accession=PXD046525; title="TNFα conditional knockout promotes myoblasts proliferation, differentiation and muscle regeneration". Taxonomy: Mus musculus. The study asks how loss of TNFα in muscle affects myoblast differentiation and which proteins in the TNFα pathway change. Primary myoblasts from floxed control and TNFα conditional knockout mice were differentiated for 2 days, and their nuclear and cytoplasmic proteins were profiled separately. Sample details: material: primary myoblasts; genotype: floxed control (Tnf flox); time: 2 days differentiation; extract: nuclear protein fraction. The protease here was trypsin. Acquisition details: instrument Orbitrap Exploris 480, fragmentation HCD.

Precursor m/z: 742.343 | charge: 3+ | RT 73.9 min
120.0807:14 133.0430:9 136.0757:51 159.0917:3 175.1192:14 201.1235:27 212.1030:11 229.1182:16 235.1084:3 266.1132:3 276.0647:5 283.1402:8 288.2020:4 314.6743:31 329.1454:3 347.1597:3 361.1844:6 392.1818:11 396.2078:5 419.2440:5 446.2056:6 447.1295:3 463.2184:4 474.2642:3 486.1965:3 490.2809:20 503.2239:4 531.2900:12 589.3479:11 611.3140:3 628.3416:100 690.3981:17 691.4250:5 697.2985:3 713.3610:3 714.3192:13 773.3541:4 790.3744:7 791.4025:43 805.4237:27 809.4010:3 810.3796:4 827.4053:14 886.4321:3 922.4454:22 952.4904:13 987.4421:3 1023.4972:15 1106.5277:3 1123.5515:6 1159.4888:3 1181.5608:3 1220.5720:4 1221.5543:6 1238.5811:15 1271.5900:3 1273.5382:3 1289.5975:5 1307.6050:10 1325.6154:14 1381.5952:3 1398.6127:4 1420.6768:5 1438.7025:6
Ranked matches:
- NPAYGPNIC[Carbamidomethyl]DGNFDTVAMLR, 99%
Monoisotopic mass: 2224.0041 Da | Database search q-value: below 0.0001 | Protein match: Matrix metalloproteinase-14 (Mmp14, P53690) | Location: 311-330 | Precursor neutral mass: 2224.007 Da | Order taken from the database: N1-P2, P6-N7
Ions assigned:
120.08	immonium F
133.04	immonium C(cam)
136.08	immonium Y
175.12	y1
201.12	int. TV
212.10	b2
235.11	int. AY
266.11	b3-NH3
276.06	int. C[Carbamidomethyl]D
283.14	b3
288.20	y2
419.24	y3
446.21	b4
447.13	int. C[Carbamidomethyl]DGN
463.22	int. FDTV
486.20	b5-NH3
490.28	y4
503.22	b5
589.35	y5
690.40	y6
697.30	b7-NH3
714.32	b7
805.42	y7
809.40	b8-H2O
810.38	b8-NH3
827.41	b8
952.49	y8
987.44	b9
1106.53	y10-NH3
1123.55	y10
1159.49	b11
1220.57	y11-H2O
1221.55	y11-NH3
1238.58	y11
1273.54	b12
1381.60	y12-NH3
1398.61	y12